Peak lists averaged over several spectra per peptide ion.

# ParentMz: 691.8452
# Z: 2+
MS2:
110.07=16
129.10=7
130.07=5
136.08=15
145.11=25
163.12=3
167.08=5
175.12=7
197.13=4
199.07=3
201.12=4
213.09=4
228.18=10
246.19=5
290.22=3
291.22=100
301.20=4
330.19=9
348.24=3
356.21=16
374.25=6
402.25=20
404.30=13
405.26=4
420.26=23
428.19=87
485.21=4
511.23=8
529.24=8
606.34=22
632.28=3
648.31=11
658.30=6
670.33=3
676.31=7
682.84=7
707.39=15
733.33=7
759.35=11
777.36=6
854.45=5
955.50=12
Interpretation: [iTRAQ4plex]-E[Glu->pyro-Glu]GDTFTWEK[iTRAQ4plex]
Probability: 99%
Could also be: -
Modified residues: an iTRAQ 4-plex tag on the N-terminus, cyclisation to pyroglutamate on E1 and an iTRAQ 4-plex tag on K9
Matched intensity: 70%
Residues the ladder does not order: E1-D3
Interpreted peaks: 145.11: whole tag; 291.22: y1; 402.25: y2-H2O; 420.26: y2; 428.19: b3; 511.23: b4-H2O; 529.24: b4; 606.34: y3; 648.31: a5; 658.30: b5-H2O; 676.31: b5; 682.84: parent-H2O(2+); 707.39: y4; 759.35: b6-H2O; 777.36: b6; 854.45: y5; 955.50: y6

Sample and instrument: Organism(s): Plasmodium falciparum. Fragmented by HCD.